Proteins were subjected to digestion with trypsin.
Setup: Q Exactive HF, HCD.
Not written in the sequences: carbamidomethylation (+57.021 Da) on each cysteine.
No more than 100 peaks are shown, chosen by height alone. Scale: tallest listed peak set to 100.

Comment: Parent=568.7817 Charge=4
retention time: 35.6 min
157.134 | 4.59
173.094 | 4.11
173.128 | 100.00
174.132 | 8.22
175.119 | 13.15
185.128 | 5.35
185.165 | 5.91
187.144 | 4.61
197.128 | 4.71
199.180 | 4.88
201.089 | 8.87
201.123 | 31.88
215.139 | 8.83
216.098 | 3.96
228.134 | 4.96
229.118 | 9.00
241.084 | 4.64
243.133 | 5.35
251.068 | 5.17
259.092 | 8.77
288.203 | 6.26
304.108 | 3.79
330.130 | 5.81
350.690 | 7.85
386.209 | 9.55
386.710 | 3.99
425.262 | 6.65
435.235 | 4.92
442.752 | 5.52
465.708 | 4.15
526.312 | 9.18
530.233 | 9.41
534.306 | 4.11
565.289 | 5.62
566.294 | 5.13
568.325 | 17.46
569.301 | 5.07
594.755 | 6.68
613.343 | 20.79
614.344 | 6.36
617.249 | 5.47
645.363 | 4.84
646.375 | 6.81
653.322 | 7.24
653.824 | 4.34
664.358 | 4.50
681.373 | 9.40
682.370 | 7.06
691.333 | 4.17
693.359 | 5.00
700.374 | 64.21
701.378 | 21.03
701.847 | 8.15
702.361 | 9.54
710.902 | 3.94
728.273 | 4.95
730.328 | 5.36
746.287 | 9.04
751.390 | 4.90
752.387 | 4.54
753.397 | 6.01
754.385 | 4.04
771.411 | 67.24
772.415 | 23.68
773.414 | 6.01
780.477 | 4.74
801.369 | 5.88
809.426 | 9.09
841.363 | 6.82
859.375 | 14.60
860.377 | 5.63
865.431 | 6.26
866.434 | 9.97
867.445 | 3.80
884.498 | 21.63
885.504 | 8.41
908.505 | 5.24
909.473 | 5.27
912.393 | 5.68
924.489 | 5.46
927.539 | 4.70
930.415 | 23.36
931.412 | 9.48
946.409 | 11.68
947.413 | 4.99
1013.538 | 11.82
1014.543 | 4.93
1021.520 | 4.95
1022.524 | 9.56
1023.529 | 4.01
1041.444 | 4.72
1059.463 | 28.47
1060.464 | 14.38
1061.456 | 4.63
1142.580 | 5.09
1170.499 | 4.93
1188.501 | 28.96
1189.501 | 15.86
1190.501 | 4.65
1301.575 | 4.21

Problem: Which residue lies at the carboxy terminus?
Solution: That is arginine (R).

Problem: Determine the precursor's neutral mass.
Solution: 2271.098 Da, the result of (m/z minus 1.00728) times 4.

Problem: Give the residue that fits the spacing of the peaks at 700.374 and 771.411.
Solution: Observed difference: 71.037. Matching residue: alanine (A). Residue mass: 71.037.

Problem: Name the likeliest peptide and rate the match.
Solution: SLESERDELAEELASSTHLR (0.99)

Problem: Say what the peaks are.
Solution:
* 175.12 = y1
* 288.20 = y2
* 425.26 = y3
* 526.31 = y4
* 613.34 = y5
* 700.37 = y6
* 350.69 = y6++
* 771.41 = y7
* 386.21 = y7++
* 884.50 = y8
* 442.75 = y8++
* 1013.54 = y9
* 1142.58 = y10
* 691.33 = y18+++
* 201.12 = b2
* 946.41 = b8
* 753.40 = y7-H2O
* 754.39 = y7-NH3
* 173.13 = a2
* 157.13 = internal LA-CO
* 173.09 = internal AE-CO
* 185.13 = internal LA
* 201.09 = internal AE
* 215.14 = internal LE-CO
* 241.08 = internal EE-H2O
* 243.13 = internal LE
* 259.09 = internal EE
* 330.13 = internal AEE
* 174.13 = a2 isotope
* 386.71 = y7++ isotope
* 614.34 = y5 isotope
* 701.38 = y6 isotope
* 772.42 = y7 isotope
* 773.41 = y7 2nd isotope
* 885.50 = y8 isotope
* 947.41 = b8 isotope
* 1014.54 = y9 isotope

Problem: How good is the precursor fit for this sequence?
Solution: Calculated m/z 568.7817 implies an error of -0.1 ppm.

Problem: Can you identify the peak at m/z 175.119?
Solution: m/z 175.119 is assigned as y1, that is, the last residue (R), charge 1+.

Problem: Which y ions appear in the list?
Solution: y1, y2, y3, y4, y5, y6, y7, y8, y9, y10 and y18.